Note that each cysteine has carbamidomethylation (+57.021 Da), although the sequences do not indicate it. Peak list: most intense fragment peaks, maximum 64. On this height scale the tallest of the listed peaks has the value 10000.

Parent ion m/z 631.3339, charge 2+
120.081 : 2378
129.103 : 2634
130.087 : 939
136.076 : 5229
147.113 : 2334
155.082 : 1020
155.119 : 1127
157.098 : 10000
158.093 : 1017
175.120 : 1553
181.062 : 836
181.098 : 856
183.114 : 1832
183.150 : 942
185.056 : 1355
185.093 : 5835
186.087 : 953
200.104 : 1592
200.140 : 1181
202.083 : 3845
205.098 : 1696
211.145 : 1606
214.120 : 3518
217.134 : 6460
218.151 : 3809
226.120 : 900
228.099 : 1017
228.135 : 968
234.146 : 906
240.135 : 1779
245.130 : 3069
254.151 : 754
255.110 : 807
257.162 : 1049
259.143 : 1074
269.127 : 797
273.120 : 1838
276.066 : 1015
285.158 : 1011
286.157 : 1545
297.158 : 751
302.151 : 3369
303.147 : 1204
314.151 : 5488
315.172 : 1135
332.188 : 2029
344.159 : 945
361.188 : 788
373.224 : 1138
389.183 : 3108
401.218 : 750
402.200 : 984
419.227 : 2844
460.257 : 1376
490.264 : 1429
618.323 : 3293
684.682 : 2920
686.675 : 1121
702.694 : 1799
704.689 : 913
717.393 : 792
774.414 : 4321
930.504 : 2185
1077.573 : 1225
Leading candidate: SPFGVGVGAASNAK (prob. 99%)
PTMs: none
Elemental formula: C55H88N16O18
Intensity explained: 68%
Bond coverage: 10 of 13
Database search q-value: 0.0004
Source protein: Calponin-homology (CH) domain-containing protein (MGAL_10B092334B, A0A8B6CEG0)
Protein positions: 322-335
Observed mass: 1260.653 Da
Fragment ions:
- 120.081: imm. F
- 129.103: y1-H2O
- 130.087: y1-NH3
- 147.113: y1
- 157.098: a2
- 158.093: NA-CO internal
- 185.093: b2
- 186.087: NA internal
- 200.104: GAA internal
- 200.140: y2-H2O
- 202.083: SN internal
- 205.098: FG internal
- 214.120: GVG internal
- 217.134: PF-CO internal
- 218.151: y2
- 228.135: VGA internal
- 245.130: PF internal
- 255.110: ASN-H2O internal
- 273.120: ASN internal
- 285.158: GVGA internal
- 302.151: PFG internal
- 314.151: b3-H2O
- 344.159: AASN internal
- 361.188: a4
- 389.183: b4
- 401.218: y4-H2O
- 402.200: y4-NH3
- 419.227: y4
- 490.264: y5
- 618.323: y7
- 717.393: y8
- 774.414: y9
- 930.504: y11
- 1077.573: y12

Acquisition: Material from Mytilus galloprovincialis was analysed. Recorded for this sample: material: digestive gland. The digesting enzyme was trypsin. Which instrument? LTQ Orbitrap Velos.